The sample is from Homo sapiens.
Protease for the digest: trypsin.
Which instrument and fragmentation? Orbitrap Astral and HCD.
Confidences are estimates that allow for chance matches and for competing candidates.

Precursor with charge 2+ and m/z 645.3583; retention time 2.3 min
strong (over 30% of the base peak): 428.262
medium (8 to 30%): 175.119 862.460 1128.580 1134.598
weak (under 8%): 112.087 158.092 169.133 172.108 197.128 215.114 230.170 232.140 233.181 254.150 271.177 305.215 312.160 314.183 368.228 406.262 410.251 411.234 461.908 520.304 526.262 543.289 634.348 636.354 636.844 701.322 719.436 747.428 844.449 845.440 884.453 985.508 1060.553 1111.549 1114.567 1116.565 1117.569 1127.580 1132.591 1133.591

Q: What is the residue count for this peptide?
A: Peptide length = 9 residues.

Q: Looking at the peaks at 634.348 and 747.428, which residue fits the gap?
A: The gap is 113.080, which matches leucine or isoleucine (L/I), residue mass 113.084.

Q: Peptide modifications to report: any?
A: Yes: a TMTpro tag on the N-terminus.

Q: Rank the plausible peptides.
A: [TMTpro]-TNNIDPVGR 0.99

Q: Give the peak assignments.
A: y1 (175.119), y2 (232.140), y4 (428.262), y5 (543.289), y8 (884.453), b1 (406.262), b2 (520.304), b3 (634.348), b4 (747.428), b5 (862.460), y1-NH3 (158.092), y2-NH3 (215.114), y3-NH3 (314.183), y4-H2O (410.251), y4-NH3 (411.234), y5-NH3 (526.262), b5-H2O (844.449), b5-NH3 (845.440), a4 (719.436), p-H2O++ (636.354), p-NH3++ (636.844), internal PV-CO (169.133), internal PV (197.128), internal PVG (254.150), imm R-NH3 (112.087), intact tag (305.215)

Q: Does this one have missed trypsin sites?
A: No site was missed.

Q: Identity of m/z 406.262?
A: The ion b1 accounts for m/z 406.262: the first residue (T), charge 1+.

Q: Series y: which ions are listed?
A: y1, y2, y4, y5 and y8.

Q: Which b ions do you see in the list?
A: b1, b2, b3, b4 and b5.